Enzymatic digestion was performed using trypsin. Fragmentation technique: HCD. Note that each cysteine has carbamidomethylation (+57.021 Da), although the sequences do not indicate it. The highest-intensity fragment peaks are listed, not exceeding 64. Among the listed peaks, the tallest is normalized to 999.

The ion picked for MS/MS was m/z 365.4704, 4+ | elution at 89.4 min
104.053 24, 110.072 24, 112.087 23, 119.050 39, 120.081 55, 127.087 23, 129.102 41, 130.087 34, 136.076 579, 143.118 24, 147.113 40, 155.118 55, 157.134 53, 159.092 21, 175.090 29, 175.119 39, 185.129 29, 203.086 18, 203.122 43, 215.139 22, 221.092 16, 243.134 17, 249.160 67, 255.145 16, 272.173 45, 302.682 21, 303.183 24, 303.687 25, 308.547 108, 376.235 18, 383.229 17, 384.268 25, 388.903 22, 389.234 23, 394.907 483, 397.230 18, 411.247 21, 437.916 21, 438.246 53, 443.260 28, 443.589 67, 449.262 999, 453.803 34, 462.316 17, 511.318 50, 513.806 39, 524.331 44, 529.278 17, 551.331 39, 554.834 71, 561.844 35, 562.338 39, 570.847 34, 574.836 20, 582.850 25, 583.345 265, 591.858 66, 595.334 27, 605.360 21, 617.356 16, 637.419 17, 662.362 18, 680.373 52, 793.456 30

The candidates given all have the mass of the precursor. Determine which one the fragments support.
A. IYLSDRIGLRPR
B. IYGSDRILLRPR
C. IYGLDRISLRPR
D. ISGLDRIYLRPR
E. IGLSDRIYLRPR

Answer: B

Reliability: probable
Fragment matches:
112.087  immonium R-NH3
136.076  immonium Y
175.119  y1+
221.092  internal YG
249.160  a2+
255.145  y2-NH3+
272.173  y2+
308.547  y7+++
384.268  y6++
394.907  y10+++
411.247  y3-NH3+
449.262  y11+++
453.803  y7-NH3++
462.316  y7++
511.318  y8-NH3++
524.331  y4-NH3+
554.834  y9-NH3++
582.850  y10-H2O++
583.345  y10-NH3++
591.858  y10++
637.419  y5-NH3+